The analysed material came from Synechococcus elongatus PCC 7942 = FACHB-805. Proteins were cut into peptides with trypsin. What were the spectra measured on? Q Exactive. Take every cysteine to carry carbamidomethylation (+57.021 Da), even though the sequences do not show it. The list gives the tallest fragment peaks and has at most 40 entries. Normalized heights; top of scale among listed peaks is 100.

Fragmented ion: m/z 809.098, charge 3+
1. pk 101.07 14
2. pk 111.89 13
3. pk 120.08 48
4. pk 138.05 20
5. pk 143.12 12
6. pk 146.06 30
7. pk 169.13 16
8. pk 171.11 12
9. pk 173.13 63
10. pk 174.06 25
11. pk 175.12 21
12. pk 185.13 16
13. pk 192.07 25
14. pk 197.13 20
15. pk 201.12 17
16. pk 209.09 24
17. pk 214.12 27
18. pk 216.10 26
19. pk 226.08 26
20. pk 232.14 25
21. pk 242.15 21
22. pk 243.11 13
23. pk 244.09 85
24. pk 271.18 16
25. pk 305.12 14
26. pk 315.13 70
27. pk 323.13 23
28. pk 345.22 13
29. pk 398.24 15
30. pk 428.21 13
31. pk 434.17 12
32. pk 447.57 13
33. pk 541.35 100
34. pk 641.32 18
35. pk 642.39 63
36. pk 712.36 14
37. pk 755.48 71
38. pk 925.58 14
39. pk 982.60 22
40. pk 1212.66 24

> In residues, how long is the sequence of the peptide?
The peptide is 24 residues long.

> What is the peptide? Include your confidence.
NEAINVAIAVAM[Oxidation]DDGGLLTPVLGR (high)

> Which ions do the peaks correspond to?
ion	m/z
VA-CO internal	143.12
PV-CO internal	169.13
VA internal	171.11
y1	175.12
AI internal	185.13
PV internal	197.13
NV internal	214.12
a2	216.10
b2-H2O	226.08
y2	232.14
AVA internal	242.15
b2	244.09
y5 2+	271.18
b3	315.13
y3	345.22
AINV internal	398.24
b4	428.21
y5	541.35
b6	641.32
y6	642.39
b7	712.36
y7	755.48
y9	925.58
y10	982.60
y12	1212.66

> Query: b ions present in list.
b2, b3, b4, b6 and b7.

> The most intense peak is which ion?
What appears at m/z 541.35 is y5, namely the last 5 residues (PVLGR), charge 1+.

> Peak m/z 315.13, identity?
Assignment for m/z 315.13: b3, i.e. the first 3 residues (NEA), charge 1+.

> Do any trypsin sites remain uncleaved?
Missed sites: 0.